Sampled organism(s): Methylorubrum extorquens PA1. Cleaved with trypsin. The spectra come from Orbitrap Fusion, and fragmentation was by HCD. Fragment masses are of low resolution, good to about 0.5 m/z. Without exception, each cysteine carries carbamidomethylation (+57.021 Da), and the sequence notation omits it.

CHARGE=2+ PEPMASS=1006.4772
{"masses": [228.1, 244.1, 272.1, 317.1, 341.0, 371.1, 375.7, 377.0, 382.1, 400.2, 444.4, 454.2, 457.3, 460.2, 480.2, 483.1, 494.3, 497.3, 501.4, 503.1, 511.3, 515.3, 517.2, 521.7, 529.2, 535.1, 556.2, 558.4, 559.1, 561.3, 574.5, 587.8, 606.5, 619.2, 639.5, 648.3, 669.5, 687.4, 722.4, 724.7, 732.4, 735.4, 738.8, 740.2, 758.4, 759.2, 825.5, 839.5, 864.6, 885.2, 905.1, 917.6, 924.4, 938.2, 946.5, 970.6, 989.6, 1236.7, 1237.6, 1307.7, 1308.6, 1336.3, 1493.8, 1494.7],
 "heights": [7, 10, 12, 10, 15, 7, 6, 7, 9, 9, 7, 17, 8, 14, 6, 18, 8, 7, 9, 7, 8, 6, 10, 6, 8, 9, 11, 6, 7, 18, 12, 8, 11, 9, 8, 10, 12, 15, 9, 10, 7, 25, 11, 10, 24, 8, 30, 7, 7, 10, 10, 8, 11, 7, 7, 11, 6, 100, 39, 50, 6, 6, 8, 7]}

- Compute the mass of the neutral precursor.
  2010.940 Da = 2 × (m/z − 1.00728).

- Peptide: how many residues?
  Residues: 19.

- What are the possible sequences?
  TTSGATWAPNTVTYTGNNR 99%

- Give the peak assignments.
  b3-H2O+ or y2-NH3+ = 272.1, b5-H2O+ = 400.2, y4+ = 460.2, b6-H2O+ = 501.4, y5+ = 561.3, b7-H2O+ = 687.4, b8-H2O+ = 758.4, b8-H2O+ isotope = 759.2, y7+ = 825.5, y8+ = 924.4, b10-NH3+ = 970.6, y11+ = 1236.7, y11+ isotope = 1237.6, y12+ = 1307.7, y12+ isotope = 1308.6, y13+ = 1493.8, y13+ isotope = 1494.7